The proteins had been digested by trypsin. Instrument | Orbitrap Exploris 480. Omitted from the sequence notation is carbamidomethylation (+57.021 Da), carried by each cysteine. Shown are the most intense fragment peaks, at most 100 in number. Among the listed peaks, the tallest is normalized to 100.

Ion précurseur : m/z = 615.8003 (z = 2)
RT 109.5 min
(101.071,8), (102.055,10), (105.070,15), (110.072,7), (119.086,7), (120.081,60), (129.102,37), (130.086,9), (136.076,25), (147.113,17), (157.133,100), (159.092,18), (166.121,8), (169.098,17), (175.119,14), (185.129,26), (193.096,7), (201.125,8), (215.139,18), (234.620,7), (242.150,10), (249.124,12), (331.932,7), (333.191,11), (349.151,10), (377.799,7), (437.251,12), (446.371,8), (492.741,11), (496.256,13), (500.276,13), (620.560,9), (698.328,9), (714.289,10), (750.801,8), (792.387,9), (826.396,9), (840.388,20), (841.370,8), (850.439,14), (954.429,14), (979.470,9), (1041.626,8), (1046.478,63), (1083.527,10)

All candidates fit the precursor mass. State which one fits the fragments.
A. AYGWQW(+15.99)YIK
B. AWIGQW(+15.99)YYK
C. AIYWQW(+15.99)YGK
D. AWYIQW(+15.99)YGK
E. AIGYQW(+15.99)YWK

Answer: E
Looking at matched b and y ions, we get 1 for A, 1 for B, 3 for C, 1 for D and 8 for E.

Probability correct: 0.90
Fragment matches: 147.113 (y1), 333.191 (y2), 496.256 (y3), 698.328 (y4), 826.396 (y5), 1046.478 (y7), 185.129 (b2), 242.150 (b3), 129.102 (y1-H2O), 130.086 (y1-NH3), 157.133 (a2), 349.151 (int(GYQ)), 101.071 (Q immonium), 136.076 (Y immonium), 159.092 (W immonium)